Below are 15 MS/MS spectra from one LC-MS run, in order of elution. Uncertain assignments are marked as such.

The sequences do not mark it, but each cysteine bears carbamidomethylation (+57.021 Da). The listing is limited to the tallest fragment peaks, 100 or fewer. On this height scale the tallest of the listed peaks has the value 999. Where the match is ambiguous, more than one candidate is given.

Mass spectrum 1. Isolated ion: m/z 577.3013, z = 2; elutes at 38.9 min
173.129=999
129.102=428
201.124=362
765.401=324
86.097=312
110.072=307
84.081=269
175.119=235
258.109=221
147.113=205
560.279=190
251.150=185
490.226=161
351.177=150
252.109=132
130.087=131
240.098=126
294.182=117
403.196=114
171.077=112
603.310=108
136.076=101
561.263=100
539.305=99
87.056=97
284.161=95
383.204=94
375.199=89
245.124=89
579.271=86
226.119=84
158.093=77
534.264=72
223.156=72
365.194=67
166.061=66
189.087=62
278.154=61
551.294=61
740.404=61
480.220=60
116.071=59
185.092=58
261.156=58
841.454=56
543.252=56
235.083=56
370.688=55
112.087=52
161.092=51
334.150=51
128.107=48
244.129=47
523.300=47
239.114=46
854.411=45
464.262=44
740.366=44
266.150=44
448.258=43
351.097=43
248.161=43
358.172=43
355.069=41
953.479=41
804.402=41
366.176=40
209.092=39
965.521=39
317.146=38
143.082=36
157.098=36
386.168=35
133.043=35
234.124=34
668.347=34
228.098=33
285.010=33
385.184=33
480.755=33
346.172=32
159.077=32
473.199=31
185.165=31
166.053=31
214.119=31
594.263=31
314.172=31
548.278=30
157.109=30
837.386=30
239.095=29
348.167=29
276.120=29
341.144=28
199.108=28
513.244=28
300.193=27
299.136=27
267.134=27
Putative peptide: STSLPEHVQR (prob. 99%)
Precursor error: -0.6 ppm
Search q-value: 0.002
Measured neutral mass: 1152.588 Da
Peptide ends: one end was not made by the enzyme
Peaks accounted for: [(86.10, "immonium L/I"), (110.07, "immonium H"), (112.09, "immonium R-NH3"), (157.11, "y1-H2O"), (158.09, "y1-NH3"), (161.09, "a2"), (171.08, "b2-H2O"), (175.12, "y1"), (189.09, "b2"), (258.11, "b3-H2O"), (276.12, "b3"), (348.17, "EHV-H2O internal"), (365.19, "HVQ internal"), (366.18, "EHV internal"), (383.20, "y6++"), (539.31, "y4"), (668.35, "y5"), (765.40, "y6"), (965.52, "y8")]

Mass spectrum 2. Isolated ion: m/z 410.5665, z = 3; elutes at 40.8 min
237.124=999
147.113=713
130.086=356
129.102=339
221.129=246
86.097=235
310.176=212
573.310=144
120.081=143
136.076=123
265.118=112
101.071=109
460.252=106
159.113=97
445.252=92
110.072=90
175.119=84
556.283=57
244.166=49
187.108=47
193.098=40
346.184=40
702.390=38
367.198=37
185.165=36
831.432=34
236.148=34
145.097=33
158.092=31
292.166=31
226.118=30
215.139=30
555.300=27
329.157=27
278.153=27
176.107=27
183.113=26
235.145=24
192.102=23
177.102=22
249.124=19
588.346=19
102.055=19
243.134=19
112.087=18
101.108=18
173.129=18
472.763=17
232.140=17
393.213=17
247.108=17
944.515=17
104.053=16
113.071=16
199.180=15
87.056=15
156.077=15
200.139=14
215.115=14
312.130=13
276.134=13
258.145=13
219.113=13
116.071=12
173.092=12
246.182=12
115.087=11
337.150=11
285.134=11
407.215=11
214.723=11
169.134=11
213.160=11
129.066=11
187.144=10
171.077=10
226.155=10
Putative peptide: VSVLENKPTSR (prob. 90%)
Precursor error: +0.1 ppm
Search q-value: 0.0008
Measured neutral mass: 1228.678 Da
Peptide ends: one end was not made by the enzyme
Peaks accounted for: [(86.10, "immonium L/I"), (87.06, "immonium N"), (101.11, "immonium K"), (102.06, "immonium E"), (112.09, "immonium R-NH3"), (158.09, "y1-NH3"), (159.11, "a2"), (175.12, "y1"), (187.11, "b2"), (407.22, "y7-H2O++"), (460.25, "y4"), (472.76, "y8++"), (588.35, "y5"), (702.39, "y6"), (831.43, "y7"), (944.52, "y8")]

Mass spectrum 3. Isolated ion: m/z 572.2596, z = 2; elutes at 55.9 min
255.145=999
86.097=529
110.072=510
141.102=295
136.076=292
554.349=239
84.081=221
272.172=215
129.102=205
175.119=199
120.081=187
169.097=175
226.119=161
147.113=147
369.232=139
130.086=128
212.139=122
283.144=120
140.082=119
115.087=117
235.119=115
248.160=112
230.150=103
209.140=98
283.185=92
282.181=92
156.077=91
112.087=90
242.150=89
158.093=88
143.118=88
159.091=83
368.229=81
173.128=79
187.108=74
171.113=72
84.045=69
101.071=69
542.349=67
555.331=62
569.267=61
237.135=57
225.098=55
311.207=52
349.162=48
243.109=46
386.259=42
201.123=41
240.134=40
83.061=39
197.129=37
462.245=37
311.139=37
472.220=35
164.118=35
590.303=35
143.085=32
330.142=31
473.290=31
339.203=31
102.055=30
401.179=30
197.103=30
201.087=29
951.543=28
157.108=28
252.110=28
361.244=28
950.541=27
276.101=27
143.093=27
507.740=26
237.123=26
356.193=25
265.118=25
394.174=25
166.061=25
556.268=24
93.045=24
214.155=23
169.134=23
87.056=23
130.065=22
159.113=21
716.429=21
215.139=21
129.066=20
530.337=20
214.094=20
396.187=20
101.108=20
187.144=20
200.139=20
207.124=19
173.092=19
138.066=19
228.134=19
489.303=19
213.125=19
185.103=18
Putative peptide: FYTYPAASSH (prob. 90%)
Precursor error: +1.2 ppm
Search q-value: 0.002
Measured neutral mass: 1142.505 Da
Peptide ends: one end was not made by the enzyme
Peaks accounted for: [(110.07, "immonium H"), (120.08, "immonium F"), (136.08, "immonium Y"), (138.07, "y1-H2O"), (156.08, "y1"), (225.10, "y2-H2O"), (243.11, "y2"), (283.14, "a2"), (311.14, "b2"), (330.14, "y3"), (394.17, "b3-H2O"), (401.18, "y4"), (472.22, "y5"), (569.27, "y6")]

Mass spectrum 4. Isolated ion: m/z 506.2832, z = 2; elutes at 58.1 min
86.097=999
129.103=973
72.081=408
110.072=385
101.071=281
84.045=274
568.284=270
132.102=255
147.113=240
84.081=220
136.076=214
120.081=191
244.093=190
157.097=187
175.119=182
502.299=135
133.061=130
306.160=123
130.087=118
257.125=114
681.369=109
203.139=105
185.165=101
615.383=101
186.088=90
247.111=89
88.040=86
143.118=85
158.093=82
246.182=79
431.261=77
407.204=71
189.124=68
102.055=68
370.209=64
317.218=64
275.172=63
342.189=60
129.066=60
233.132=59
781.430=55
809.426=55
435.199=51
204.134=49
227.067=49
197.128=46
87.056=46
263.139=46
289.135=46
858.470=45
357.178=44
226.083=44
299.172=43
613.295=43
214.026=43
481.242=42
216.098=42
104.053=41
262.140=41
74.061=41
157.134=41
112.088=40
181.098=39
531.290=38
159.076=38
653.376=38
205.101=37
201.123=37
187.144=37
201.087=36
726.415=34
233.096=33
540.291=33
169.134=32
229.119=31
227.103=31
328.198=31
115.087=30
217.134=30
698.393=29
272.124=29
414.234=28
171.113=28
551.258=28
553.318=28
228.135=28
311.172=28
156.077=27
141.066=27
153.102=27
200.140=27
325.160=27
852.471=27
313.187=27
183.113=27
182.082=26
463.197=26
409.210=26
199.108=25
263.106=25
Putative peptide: NARPEIQAL (prob. 75%)
Measured neutral mass: 1010.552 Da
Peaks accounted for: [(84.05, "immonium E-H2O"), (86.10, "immonium L/I"), (87.06, "a1"), (101.07, "immonium Q"), (102.06, "immonium E"), (112.09, "immonium R-NH3"), (132.10, "y1"), (158.09, "a2"), (186.09, "b2"), (203.14, "y2"), (313.19, "y3-H2O"), (325.16, "b3-NH3"), (342.19, "b3"), (540.29, "a5"), (551.26, "b5-NH3"), (568.28, "b5"), (653.38, "a6"), (681.37, "b6"), (781.43, "a7"), (809.43, "b7")]

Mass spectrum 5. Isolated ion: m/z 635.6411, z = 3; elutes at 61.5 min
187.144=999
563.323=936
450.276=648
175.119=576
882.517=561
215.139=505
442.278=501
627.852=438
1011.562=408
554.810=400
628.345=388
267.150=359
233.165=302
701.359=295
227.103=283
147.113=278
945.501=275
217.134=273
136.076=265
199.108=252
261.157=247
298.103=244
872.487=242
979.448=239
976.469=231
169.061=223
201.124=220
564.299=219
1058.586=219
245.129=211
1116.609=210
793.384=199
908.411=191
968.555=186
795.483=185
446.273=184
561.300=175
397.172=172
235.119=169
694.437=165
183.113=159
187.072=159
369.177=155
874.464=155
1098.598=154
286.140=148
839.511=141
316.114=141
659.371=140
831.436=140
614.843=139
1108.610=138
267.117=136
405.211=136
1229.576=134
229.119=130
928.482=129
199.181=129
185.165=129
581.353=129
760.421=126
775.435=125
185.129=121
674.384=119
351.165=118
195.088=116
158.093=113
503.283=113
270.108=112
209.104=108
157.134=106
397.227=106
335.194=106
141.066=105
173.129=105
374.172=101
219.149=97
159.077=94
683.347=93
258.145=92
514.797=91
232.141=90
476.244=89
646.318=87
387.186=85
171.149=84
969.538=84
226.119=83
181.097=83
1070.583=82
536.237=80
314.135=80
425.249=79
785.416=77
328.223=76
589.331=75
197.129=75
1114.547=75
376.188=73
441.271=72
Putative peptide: EGEVFLDGENIHTQSTK at M+1 (prob. 90%)
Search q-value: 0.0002
Measured neutral mass: 1903.901 Da (M+1 peak)
Peaks accounted for: [(147.11, "y1"), (159.08, "a2"), (169.06, "b2-H2O"), (187.07, "b2"), (298.10, "b3-H2O"), (316.11, "b3"), (335.19, "y3"), (397.17, "b4-H2O"), (564.30, "y5"), (683.35, "y6-H2O"), (701.36, "y6"), (928.48, "y8"), (1114.55, "y10"), (1229.58, "y11")]

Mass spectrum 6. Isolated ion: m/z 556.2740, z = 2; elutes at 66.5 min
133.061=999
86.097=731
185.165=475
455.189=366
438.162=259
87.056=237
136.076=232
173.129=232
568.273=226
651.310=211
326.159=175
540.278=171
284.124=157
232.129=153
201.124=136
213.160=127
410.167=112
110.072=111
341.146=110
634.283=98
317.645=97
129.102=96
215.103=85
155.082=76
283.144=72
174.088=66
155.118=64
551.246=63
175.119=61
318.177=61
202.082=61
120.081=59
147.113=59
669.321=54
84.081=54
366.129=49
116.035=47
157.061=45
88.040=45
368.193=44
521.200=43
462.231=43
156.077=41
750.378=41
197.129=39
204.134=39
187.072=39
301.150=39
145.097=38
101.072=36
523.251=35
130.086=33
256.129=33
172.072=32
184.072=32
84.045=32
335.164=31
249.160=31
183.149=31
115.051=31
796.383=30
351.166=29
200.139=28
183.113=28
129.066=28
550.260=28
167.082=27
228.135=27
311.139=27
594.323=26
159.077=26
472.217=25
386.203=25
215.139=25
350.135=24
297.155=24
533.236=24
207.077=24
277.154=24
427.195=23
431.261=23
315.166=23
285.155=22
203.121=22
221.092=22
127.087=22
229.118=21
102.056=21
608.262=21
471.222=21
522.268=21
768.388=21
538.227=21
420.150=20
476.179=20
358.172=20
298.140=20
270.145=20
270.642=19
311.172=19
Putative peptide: NSISDYLNGK at M+1 (prob. 90%)
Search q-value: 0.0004
Measured neutral mass: 1110.533 Da (M+1 peak)
Peaks accounted for: [(84.08, "immonium K-NH3"), (86.10, "immonium L/I"), (87.06, "a1"), (88.04, "immonium D"), (129.10, "y1-H2O"), (130.09, "y1-NH3"), (136.08, "immonium Y"), (147.11, "y1"), (174.09, "a2"), (184.07, "b2-H2O"), (202.08, "b2"), (204.13, "y2"), (285.16, "LNG internal"), (297.16, "b3-H2O"), (298.14, "b3-NH3"), (301.15, "y3-NH3"), (315.17, "b3"), (318.18, "y3"), (366.13, "SDY internal"), (431.26, "y4"), (594.32, "y5"), (796.38, "y7")]

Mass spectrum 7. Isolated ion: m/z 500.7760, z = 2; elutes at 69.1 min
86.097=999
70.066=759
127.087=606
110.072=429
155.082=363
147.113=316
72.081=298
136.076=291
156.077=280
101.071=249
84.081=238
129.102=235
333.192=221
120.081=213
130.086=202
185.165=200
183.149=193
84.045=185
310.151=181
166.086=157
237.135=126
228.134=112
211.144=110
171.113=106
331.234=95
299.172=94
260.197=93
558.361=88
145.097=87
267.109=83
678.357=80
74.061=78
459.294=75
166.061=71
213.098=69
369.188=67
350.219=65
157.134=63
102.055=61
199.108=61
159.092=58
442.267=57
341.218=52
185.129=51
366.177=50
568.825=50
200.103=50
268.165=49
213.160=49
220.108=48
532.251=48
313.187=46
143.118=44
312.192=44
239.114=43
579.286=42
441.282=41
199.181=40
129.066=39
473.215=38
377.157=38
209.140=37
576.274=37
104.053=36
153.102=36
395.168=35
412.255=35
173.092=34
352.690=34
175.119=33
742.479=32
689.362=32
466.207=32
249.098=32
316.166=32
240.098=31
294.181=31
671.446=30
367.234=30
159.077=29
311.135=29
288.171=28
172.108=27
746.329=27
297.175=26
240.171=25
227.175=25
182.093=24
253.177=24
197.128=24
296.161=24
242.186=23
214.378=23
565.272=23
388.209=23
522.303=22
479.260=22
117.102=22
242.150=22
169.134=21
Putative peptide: TPIIAGN(deam)WK (prob. 45%)
Measured neutral mass: 999.537 Da
Peaks accounted for: [(70.07, "immonium P"), (74.06, "a1"), (84.08, "immonium K-NH3"), (86.10, "immonium L/I"), (129.10, "y1-H2O"), (130.09, "y1-NH3"), (147.11, "y1"), (159.09, "immonium W"), (171.11, "a2"), (199.11, "b2"), (242.15, "IAG internal"), (294.18, "b3-H2O"), (312.19, "b3"), (316.17, "y2-NH3"), (333.19, "y2"), (576.27, "y5"), (689.36, "y6")]

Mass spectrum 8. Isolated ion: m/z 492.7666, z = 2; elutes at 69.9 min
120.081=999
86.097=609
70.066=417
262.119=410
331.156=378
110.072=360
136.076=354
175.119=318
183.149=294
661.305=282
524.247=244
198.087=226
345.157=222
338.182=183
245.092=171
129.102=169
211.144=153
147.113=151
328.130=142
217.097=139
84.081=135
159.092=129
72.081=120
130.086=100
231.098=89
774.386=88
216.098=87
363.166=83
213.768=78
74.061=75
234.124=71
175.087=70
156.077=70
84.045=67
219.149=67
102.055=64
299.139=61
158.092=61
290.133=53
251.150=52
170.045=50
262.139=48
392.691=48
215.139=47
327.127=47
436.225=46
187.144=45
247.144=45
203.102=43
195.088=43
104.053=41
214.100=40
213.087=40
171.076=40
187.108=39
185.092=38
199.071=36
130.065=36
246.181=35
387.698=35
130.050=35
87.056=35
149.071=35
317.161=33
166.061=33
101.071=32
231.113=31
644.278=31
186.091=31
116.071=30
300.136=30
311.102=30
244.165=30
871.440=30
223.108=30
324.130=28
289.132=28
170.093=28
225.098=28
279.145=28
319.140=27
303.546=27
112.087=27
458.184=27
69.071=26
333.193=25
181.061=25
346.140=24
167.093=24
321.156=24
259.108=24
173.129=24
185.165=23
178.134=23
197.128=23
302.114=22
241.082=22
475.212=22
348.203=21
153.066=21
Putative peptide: LPIHGEYR (prob. 99%)
Precursor error: -0.2 ppm
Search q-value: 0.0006
Measured neutral mass: 983.519 Da
Peptide ends: one end was not made by the enzyme
Peaks accounted for: [(70.07, "immonium P"), (84.05, "immonium E-H2O"), (86.10, "immonium L/I"), (102.06, "immonium E"), (110.07, "immonium H"), (112.09, "immonium R-NH3"), (136.08, "immonium Y"), (158.09, "y1-NH3"), (175.12, "y1"), (183.15, "a2"), (211.14, "b2"), (321.16, "y2-NH3"), (324.13, "HGE internal"), (331.16, "y5++"), (338.18, "y2"), (348.20, "PIH internal"), (387.70, "y6++"), (436.23, "y7++"), (524.25, "y4"), (644.28, "y5-NH3"), (661.31, "y5"), (774.39, "y6"), (871.44, "y7")]

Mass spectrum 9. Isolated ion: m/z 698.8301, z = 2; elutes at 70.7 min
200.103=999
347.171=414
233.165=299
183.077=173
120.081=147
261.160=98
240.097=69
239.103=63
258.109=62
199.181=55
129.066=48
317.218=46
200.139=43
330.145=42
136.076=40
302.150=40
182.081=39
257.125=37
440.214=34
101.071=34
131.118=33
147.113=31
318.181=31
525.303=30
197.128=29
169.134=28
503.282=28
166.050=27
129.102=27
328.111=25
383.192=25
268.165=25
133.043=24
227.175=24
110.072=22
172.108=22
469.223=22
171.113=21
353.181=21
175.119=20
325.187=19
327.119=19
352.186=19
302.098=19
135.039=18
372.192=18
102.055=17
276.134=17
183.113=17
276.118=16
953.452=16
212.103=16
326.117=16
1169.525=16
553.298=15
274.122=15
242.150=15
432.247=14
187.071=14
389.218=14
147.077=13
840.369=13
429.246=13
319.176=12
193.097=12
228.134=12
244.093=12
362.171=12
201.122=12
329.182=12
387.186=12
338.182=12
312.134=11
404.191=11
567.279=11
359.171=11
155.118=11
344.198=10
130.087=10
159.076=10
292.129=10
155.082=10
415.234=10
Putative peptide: NLTDLQQDMYR (prob. 65%)
Measured neutral mass: 1395.646 Da
Peaks accounted for: [(101.07, "immonium Q"), (136.08, "immonium Y"), (175.12, "y1"), (200.14, "a2"), (228.13, "b2"), (329.18, "b3"), (338.18, "y2"), (469.22, "y3"), (840.37, "y6"), (953.45, "y7"), (1169.53, "y9")]

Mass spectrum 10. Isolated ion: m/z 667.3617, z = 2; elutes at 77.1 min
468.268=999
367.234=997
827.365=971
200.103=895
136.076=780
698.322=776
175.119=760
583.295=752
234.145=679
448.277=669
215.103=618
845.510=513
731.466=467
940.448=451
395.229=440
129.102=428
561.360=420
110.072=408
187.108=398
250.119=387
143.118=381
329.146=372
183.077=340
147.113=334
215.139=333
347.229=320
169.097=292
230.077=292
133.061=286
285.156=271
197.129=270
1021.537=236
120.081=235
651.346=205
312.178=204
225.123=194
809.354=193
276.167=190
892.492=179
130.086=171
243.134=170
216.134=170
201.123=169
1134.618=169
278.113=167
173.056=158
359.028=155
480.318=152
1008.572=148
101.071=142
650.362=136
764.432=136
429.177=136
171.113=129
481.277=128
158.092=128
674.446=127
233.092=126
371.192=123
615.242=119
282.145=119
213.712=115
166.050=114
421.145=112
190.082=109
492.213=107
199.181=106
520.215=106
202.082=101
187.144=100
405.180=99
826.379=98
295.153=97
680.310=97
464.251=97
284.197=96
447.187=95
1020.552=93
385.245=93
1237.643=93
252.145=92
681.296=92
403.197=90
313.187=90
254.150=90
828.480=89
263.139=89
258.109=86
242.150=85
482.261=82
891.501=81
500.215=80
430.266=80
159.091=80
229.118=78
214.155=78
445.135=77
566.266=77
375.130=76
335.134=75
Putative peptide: AQIEQIFVQ(deam)TR (prob. 85%)
Precursor error: +3.8 ppm
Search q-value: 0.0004
Measured neutral mass: 1332.709 Da
Peaks accounted for: [(101.07, "immonium Q"), (120.08, "immonium F"), (158.09, "y1-NH3"), (175.12, "y1"), (183.08, "b2-NH3"), (200.10, "b2"), (276.17, "y2"), (313.19, "b3"), (651.35, "y5"), (764.43, "y6"), (892.49, "y7"), (1021.54, "y8"), (1134.62, "y9")]

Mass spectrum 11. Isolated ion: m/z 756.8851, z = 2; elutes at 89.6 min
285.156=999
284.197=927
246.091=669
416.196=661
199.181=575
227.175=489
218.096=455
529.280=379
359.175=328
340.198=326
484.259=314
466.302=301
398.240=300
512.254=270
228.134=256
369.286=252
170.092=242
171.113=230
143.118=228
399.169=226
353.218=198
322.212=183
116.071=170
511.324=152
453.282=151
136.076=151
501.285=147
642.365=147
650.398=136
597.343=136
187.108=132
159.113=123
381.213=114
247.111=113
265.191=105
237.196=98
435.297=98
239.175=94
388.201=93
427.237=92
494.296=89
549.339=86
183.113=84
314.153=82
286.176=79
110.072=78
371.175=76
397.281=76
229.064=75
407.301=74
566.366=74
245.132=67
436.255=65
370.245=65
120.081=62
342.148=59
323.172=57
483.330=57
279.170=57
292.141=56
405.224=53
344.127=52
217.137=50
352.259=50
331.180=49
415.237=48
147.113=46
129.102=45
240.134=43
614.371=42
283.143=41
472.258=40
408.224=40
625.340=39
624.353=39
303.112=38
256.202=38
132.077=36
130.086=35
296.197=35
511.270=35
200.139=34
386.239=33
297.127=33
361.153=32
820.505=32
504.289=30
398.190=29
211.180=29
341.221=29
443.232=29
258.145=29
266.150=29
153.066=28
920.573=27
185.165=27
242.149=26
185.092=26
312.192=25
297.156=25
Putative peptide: VGSGIVMLMQGYEK at M+1 (prob. 25%)
Measured neutral mass: 1511.756 Da (M+1 peak)
Peaks accounted for: [(129.10, "a2"), (130.09, "y1-NH3"), (136.08, "immonium Y"), (147.11, "y1"), (258.15, "y2-H2O"), (283.14, "b4-H2O")]

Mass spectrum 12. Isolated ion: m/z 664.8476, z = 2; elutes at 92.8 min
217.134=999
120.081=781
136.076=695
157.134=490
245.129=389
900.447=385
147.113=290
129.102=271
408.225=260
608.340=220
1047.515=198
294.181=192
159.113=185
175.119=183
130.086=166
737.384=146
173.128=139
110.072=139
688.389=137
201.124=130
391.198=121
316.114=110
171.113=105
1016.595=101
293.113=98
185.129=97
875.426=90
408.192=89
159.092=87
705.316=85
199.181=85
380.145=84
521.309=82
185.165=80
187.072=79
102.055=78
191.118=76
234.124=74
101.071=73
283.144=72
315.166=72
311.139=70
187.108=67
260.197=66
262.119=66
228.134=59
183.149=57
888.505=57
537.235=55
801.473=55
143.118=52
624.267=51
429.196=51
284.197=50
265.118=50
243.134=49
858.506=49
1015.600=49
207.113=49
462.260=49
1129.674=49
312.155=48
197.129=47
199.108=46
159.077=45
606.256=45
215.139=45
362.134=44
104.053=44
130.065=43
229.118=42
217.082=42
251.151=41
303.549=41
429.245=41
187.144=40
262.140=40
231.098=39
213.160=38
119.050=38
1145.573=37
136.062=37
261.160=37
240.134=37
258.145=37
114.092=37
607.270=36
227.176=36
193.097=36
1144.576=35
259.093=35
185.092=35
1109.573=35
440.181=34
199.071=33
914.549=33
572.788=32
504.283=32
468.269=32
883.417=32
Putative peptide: AIPFYESLNFK (prob. 99%)
Precursor error: -0.4 ppm
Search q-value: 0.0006
Measured neutral mass: 1327.681 Da
Peptide ends: one end was not made by the enzyme
Peaks accounted for: [(102.06, "immonium E"), (120.08, "immonium F"), (129.10, "y1-H2O"), (130.09, "y1-NH3"), (136.08, "immonium Y"), (147.11, "y1"), (157.13, "a2"), (185.13, "b2"), (294.18, "y2"), (315.17, "SLN internal"), (362.13, "YES-H2O internal"), (380.15, "YES internal"), (391.20, "y3-NH3"), (408.19, "PFY internal"), (408.23, "y3"), (429.25, "b4"), (440.18, "FYE internal"), (504.28, "y4-NH3"), (521.31, "y4"), (537.24, "PFYE internal"), (572.79, "y9++"), (608.34, "y5"), (624.27, "PFYES internal"), (737.38, "y6"), (883.42, "y7-NH3"), (900.45, "y7"), (1047.52, "y8"), (1144.58, "y9"), (1145.57, "y9 iso1")]

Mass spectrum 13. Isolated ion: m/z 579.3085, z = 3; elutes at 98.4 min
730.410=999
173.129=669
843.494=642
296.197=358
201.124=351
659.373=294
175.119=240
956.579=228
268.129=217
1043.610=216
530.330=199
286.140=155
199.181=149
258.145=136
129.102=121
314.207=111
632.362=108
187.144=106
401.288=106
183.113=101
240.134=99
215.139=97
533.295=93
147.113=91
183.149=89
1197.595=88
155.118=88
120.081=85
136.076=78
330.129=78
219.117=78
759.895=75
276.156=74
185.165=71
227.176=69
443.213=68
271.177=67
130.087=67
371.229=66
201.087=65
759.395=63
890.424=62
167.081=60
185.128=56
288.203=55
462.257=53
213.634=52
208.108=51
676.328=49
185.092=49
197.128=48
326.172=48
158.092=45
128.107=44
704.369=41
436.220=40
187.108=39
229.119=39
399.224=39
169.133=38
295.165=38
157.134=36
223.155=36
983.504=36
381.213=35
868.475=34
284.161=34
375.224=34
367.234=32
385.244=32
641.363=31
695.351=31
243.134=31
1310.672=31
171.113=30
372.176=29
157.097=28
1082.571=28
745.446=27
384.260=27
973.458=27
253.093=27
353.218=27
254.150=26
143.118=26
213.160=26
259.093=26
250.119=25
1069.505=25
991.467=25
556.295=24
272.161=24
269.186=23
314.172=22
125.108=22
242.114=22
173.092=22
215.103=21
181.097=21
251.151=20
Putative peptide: TVQPIDVDTIVASVEK and a sodium ion in place of a proton (+21.982 Da), position not fixed by the fragments (prob. 90%)
Measured neutral mass: 1734.904 Da
Peaks accounted for: [(129.10, "y1-H2O"), (130.09, "y1-NH3"), (147.11, "y1"), (173.13, "a2"), (183.11, "b2-H2O"), (201.12, "b2"), (258.15, "y2-H2O"), (276.16, "y2"), (296.20, "TIV-H2O internal"), (314.21, "TIV internal"), (326.17, "PID internal"), (371.23, "IVAS internal"), (375.22, "y3"), (385.24, "TIVA internal"), (462.26, "y4"), (533.30, "y5"), (632.36, "y6"), (704.37, "y13++"), (745.45, "y7"), (759.40, "y14-H2O++"), (759.90, "y14-NH3++"), (890.42, "b8"), (973.46, "b9-H2O"), (983.50, "y9"), (991.47, "b9"), (1082.57, "y10"), (1197.60, "y11"), (1310.67, "y12")]

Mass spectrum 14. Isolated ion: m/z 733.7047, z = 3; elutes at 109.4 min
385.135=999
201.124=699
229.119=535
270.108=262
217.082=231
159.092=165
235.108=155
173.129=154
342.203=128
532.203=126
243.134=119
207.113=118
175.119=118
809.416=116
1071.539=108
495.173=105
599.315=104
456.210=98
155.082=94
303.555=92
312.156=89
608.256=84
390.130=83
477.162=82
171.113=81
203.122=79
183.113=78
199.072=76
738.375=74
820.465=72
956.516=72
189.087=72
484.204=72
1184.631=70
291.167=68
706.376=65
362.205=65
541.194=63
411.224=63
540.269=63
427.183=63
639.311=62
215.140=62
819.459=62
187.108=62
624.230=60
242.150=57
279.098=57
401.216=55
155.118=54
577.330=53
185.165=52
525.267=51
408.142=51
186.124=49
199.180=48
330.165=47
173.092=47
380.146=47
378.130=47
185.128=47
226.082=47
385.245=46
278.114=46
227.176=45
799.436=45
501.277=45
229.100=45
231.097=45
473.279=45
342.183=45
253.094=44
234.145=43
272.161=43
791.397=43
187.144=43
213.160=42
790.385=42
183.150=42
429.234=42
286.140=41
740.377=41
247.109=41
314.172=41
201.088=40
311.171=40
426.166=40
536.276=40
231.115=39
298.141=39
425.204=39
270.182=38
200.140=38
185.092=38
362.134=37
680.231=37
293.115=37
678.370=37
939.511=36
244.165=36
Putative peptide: ENQTELEAVIDHIESITTR at M+1 (prob. 85%)
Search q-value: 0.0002
Measured neutral mass: 2198.092 Da (M+1 peak)
Peaks accounted for: [(175.12, "y1"), (226.08, "b2-H2O"), (473.28, "y4-NH3"), (536.28, "y9++"), (577.33, "y5"), (706.38, "y6"), (819.46, "y7"), (820.47, "y7 iso1"), (956.52, "y8"), (1071.54, "y9"), (1184.63, "y10")]

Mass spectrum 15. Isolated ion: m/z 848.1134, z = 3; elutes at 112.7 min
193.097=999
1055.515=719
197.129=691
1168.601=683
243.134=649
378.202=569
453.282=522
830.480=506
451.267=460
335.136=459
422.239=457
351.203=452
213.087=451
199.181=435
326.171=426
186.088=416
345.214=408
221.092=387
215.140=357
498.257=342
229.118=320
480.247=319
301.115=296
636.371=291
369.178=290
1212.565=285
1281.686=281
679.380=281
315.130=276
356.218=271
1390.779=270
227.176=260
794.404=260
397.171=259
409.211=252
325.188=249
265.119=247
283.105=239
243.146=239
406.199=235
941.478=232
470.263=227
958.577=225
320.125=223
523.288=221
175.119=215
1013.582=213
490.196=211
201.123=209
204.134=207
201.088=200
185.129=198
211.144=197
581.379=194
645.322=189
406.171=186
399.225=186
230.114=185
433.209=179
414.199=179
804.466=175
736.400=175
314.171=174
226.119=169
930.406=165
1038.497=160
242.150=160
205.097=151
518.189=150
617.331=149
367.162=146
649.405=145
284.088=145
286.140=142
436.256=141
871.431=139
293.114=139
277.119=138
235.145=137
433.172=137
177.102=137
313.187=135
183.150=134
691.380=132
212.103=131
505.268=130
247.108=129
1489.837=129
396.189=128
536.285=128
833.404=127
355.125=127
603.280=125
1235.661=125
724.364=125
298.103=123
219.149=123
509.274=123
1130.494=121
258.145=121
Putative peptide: GYNAEIIEYVGDFIKPINKPVY (prob. 90%)
Precursor error: +1.1 ppm
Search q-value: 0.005
Measured neutral mass: 2541.318 Da
Peptide ends: one end was not made by the enzyme
Peaks accounted for: [(193.10, "a2"), (221.09, "b2"), (335.14, "b3"), (378.20, "y3"), (406.17, "b4"), (518.19, "b5-NH3"), (830.48, "y7"), (958.58, "y8"), (1390.78, "y12"), (1489.84, "y13")]

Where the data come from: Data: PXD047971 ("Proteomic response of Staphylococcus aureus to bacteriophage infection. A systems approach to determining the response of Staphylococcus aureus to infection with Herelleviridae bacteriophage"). organism=Staphylococcus aureus. Sample details: strain: SA191REV (sequence type 239); material: cells; medium: LB. Digestion was done with trypsin. Measured on Q Exactive HF.